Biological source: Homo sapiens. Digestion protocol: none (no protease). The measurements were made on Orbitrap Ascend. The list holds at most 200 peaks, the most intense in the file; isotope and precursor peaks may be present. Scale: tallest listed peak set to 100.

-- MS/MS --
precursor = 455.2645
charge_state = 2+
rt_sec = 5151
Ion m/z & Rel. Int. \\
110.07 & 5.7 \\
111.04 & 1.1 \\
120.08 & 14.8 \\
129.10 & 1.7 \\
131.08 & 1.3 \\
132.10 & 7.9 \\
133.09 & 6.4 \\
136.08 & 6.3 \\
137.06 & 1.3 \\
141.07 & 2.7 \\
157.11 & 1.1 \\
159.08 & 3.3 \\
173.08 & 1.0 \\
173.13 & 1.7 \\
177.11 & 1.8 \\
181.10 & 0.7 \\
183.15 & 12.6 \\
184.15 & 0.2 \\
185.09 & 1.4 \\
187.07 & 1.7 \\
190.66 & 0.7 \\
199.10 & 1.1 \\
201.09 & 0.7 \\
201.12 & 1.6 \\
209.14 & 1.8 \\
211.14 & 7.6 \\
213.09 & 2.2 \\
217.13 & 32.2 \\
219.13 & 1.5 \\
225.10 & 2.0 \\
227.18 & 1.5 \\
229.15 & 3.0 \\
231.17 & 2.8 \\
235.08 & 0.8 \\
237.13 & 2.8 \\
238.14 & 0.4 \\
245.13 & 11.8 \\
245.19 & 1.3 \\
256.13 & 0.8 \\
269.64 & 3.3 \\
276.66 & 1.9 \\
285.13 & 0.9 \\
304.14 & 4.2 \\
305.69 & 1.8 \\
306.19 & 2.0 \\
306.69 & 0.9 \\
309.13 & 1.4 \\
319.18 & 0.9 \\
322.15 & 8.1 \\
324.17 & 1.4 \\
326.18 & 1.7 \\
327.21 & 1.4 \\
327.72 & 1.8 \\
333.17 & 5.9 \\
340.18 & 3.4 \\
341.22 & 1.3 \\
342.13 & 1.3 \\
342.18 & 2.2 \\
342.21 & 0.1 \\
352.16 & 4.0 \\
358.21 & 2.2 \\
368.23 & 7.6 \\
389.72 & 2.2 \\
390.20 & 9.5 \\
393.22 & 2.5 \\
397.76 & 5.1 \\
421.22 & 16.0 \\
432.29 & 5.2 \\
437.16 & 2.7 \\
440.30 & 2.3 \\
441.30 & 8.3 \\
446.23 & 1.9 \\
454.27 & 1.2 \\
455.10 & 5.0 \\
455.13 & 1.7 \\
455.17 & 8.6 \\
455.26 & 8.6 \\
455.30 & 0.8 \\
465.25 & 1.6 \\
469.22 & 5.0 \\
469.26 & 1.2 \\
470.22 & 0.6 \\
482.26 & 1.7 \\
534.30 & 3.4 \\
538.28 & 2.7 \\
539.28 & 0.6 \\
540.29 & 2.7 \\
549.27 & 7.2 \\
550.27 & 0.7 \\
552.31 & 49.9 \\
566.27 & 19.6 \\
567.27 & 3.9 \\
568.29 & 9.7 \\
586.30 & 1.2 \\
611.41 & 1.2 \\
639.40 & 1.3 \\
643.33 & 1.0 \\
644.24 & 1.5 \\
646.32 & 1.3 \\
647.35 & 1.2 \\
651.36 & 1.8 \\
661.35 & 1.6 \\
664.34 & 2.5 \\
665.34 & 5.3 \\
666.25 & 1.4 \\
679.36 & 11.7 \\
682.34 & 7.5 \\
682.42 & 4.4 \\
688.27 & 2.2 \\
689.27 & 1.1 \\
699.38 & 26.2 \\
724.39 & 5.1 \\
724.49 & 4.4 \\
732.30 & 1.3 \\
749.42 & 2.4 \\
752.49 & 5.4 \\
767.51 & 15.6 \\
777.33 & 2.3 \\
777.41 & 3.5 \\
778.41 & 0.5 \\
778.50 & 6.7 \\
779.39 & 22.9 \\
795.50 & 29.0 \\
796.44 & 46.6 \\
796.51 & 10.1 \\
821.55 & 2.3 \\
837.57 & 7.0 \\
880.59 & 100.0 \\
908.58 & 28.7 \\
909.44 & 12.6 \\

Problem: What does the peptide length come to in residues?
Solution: 8 residues.

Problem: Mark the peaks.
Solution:
y1: 132.10
y2: 231.17
y3: 368.23
y5: 552.31
y5²⁺: 276.66
y6: 699.38
y7: 796.44
b2: 211.14
b3: 358.21
b6: 679.36
b6²⁺: 340.18
b7²⁺: 389.72
y5-H2O: 534.30
b6-H2O: 661.35
a2: 183.15
a6: 651.36
prec²⁺: 455.26
internal PSH-H2O: 304.14
internal PSH: 322.15
internal SHV: 324.17
internal PFP: 342.18
internal PSHV: 421.22
internal FPSH: 469.22
internal PFPSH: 566.27
internal PFPSHV: 665.34
imm(H): 110.07
imm(F): 120.08
a2 iso1: 184.15
internal FPSH iso1: 470.22
internal PFPSH iso1: 567.27

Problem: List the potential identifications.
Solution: LPFPSHVL
ID confidence: 0.99

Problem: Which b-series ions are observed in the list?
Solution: b2, b3, b6 and b7.